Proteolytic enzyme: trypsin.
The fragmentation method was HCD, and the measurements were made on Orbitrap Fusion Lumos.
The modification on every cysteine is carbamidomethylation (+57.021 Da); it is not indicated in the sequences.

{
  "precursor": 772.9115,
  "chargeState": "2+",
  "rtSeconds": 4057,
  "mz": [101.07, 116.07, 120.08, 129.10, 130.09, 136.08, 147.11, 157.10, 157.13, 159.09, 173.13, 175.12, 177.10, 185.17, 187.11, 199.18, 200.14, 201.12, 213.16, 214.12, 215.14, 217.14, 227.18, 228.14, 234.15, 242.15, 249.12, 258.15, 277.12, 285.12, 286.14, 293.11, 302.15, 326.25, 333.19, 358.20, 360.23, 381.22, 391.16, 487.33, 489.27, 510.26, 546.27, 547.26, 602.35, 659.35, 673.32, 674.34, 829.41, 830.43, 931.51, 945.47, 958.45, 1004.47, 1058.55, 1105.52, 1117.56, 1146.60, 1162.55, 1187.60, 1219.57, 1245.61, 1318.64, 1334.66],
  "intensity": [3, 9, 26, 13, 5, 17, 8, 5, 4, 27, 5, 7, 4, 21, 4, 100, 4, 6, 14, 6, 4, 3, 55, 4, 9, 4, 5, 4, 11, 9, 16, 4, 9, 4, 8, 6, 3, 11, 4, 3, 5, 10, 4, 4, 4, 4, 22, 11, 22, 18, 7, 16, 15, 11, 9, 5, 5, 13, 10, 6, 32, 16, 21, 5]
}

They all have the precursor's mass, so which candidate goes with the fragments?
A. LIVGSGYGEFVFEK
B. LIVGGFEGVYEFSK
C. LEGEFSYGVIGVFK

Best fit: B
Compare the matched b and y ions: 6 for A, 13 for B and 2 for C.

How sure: 90%
Assignments:
120.08: imm. F
129.10: y_1-H2O
130.09: y_1-NH3
136.08: imm. Y
147.11: y_1
157.10: int(VG)
185.17: int(IV-CO)
199.18: a_2
213.16: int(IV)
214.12: int(VGG)
227.18: b_2
234.15: y_2
249.12: int(FE-CO)
277.12: int(FE)
286.14: int(EGV)
293.11: int(YE)
326.25: b_3
381.22: y_3
391.16: int(GGFE)
510.26: y_4
673.32: y_5
829.41: y_7
958.45: y_8
1105.52: y_9
1162.55: y_10
1219.57: y_11
1318.64: y_12